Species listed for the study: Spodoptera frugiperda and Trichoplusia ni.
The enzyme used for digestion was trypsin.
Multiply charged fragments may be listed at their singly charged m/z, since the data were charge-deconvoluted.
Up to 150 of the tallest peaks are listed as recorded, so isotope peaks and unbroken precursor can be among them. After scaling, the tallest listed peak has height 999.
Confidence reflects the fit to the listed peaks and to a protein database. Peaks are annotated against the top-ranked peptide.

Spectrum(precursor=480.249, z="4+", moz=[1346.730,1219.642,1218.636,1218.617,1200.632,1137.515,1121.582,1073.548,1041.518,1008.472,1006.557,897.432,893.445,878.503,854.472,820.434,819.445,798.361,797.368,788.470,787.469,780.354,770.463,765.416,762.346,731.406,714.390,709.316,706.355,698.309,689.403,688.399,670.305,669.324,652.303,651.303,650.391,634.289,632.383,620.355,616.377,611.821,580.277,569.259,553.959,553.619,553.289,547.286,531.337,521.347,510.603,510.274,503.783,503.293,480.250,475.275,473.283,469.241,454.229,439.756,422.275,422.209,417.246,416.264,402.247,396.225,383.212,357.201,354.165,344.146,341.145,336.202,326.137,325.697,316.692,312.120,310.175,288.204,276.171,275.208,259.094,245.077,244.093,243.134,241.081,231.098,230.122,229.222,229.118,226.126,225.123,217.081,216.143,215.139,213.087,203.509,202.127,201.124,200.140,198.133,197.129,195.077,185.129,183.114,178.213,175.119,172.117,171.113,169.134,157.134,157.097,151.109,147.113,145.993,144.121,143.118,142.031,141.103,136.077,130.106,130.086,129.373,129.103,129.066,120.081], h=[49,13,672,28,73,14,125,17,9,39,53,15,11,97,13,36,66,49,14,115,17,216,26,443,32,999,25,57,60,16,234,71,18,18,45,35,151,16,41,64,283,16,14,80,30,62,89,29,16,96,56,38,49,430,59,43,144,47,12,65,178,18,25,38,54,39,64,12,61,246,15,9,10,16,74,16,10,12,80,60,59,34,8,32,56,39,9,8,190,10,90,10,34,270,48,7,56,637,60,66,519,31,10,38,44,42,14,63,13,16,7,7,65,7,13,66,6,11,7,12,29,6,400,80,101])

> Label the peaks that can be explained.
120.081 (imm(F)), 129.103 (y(1)-H2O), 130.086 (y(1)-NH3), 130.106 (y(1)-H2O isotope), 147.113 (y(1)), 215.139 (a(2)), 216.143 (a(2) isotope), 225.123 (b(2)-H2O), 226.126 (b(2)-H2O isotope), 243.134 (b(2)), 244.093 (N[+0.9840]GA internal), 275.208 (y(2)), 316.692 (y(5)-H2O++), 325.697 (y(5)++), 326.137 (DEV-H2O internal), 341.145 (PN[+0.9840]GA internal), 344.146 (DEV internal), 354.165 (b(3)-H2O), 383.212 (y(6)++), 422.275 (y(3)), 439.756 (y(7)++), 454.229 (PN[+0.9840]GAL internal), 475.275 (y(8)++), 480.250 (prec++++), 503.783 (y(9)++), 521.347 (y(4)), 569.259 (PN[+0.9840]GALD internal), 632.383 (y(5)-H2O), 650.391 (y(5)), 765.416 (y(6)), 878.503 (y(7)), 1006.557 (y(9)), 1121.582 (y(10)), 1200.632 (y(11)-H2O), 1218.636 (y(11)), 1219.642 (y(11) isotope), 1346.730 (y(12))

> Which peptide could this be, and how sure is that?
EIEEAKPN[+0.9840]GALDEVFKK [confident, 99%]

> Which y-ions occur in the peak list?
y1, y2, y3, y4, y5, y6, y7, y8, y9, y10, y11 and y12.

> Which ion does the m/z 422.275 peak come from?
m/z 422.275, ion y(3), the last 3 residues (FKK), charge 1+.